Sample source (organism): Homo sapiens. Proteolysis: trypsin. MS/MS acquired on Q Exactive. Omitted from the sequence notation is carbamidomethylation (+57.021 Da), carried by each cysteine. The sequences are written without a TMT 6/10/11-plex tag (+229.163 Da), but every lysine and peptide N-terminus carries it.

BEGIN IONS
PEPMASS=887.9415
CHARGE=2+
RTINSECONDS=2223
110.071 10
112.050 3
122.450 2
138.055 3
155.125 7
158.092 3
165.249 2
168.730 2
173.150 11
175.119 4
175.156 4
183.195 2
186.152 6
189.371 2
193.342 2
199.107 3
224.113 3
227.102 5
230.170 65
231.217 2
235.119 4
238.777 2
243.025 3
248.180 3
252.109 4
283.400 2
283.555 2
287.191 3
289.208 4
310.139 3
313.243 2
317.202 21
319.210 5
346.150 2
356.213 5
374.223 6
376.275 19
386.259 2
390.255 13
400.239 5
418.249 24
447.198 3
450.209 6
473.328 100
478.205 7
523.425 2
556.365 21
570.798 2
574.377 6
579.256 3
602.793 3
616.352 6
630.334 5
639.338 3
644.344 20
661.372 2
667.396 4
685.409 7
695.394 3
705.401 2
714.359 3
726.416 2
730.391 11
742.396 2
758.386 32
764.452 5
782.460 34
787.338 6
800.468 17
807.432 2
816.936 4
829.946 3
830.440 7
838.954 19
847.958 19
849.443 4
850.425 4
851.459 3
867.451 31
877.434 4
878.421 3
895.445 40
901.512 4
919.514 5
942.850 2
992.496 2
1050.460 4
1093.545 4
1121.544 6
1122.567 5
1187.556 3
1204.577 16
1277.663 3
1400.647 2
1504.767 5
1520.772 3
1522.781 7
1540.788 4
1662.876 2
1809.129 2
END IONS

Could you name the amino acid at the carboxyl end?
That is lysine (K).

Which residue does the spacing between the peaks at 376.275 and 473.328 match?
For a gap of 97.053, the match is proline (P), with residue mass 97.053.

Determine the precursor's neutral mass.
Using (m/z − 1.00728) × 2, the mass is 1773.868 Da.

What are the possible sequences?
{"STPENHPET[Phospho]PK": 0.99}

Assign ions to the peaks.
- 473.328: y2
- 230.170: tag ion
- 895.445: b6
- 782.460: y5-H3PO4
- 758.386: b5
- 867.451: a6
- 418.249: b2
- 556.365: y3-H3PO4
- 317.202: b1
- 644.344: b4
- 376.275: y1
- 838.954: precursor-H3PO4^2+
- 1204.577: b9-H3PO4
- 390.255: a2
- 730.391: a5
- 110.071: imm(H)
- 685.409: y4-H3PO4
- 478.205: internal PENH
- 1121.544: b8
- 616.352: a4
- 400.239: b2-H2O
- 227.102: internal PE
- 919.514: y6-H3PO4
- 630.334: y9-H3PO4^2+
- 235.119: internal HP
- 877.434: b6-H2O
- 1093.545: a8
- 289.208: a1
- 252.109: internal NH
- 224.113: internal NH-CO
- 199.107: internal TP
- 602.793: b9-H3PO4^2+
- 878.421: b6-NH3
- 992.496: b7

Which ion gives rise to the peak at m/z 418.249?
You are looking at b2 at m/z 418.249, which corresponds to the first 2 residues (ST), charge 1+.

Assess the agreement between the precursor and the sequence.
The theoretical value, m/z 887.9425, yields a relative error of -1.1 ppm.